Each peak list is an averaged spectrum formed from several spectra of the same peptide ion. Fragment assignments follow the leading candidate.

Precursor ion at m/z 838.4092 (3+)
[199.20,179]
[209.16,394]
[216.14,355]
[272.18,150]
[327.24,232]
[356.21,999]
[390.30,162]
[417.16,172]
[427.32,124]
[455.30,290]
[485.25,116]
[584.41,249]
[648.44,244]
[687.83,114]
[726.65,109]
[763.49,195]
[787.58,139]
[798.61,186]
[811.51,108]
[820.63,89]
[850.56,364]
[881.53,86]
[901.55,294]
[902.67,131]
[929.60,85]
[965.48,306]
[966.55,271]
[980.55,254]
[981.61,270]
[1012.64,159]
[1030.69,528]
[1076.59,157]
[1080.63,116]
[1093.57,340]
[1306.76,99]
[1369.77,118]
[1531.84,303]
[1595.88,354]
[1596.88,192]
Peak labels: 648.44 y5; 763.49 y6 +D; 850.56 y7 +S; 965.48 y8 +D; 1093.57 y9 +Q; 1369.77 y11 +YL; 1595.88 y13 +PE; 798.61 y13^2; 356.21 b3 +FAH; 455.30 b4 +V; 584.41 b15^3; 272.18 y2-NH3; 1076.59 y9-NH3; 901.55 b8-NH3; 427.32 a4; 902.67 b8-NH3 isotope; 1596.88 y13 isotope
Candidate: FAHVTFSKPEYLQDSDIVM[Oxidation]NR
Reliability: 90%
Not ruled out: none
PTMs: oxidation on M19
Chemical formula: C112H169N29O35S
Bond coverage: 9 of 20

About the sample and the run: organism=Zea mays. Fragmentation was carried out by HCD. Expect fragment mass errors of up to 0.5 m/z.